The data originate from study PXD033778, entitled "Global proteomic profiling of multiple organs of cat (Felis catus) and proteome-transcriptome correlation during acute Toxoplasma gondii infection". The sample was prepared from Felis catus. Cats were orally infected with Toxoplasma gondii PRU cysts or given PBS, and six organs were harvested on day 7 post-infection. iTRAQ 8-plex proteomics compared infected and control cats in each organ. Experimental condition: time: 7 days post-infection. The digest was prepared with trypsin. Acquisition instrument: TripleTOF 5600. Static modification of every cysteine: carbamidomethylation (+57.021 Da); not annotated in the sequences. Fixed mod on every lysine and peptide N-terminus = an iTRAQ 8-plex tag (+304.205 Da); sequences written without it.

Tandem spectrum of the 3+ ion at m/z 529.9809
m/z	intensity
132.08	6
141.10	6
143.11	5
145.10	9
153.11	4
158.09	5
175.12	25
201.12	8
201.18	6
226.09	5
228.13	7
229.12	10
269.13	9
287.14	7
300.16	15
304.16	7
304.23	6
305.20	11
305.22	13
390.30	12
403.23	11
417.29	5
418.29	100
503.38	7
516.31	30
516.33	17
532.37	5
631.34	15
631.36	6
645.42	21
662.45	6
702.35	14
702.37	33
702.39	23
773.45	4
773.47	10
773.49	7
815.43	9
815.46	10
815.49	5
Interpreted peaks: y1-17 = 158.09; y1 = 175.12; int LN = 228.13; y2-17 = 287.14; int LAD = 300.16; y2 = 304.16; a1 = 390.30; y3 = 403.23; b1 = 418.29; a2 = 503.38; y4 = 516.31; y5 = 631.34; b3 = 645.42; y6 = 702.37; b4 = 773.47; y7 = 815.46
Potential peptides:
1. LLNQLADLVER, high
Chemical formula: C63[13C]7H122N19[15N]O21
Mass error: -5.7 ppm
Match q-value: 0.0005
Source protein: Aldehyde dehydrogenase domain-containing protein (ALDH1A3, A0ABI7WNY6)
Order taken from the database: L2-N3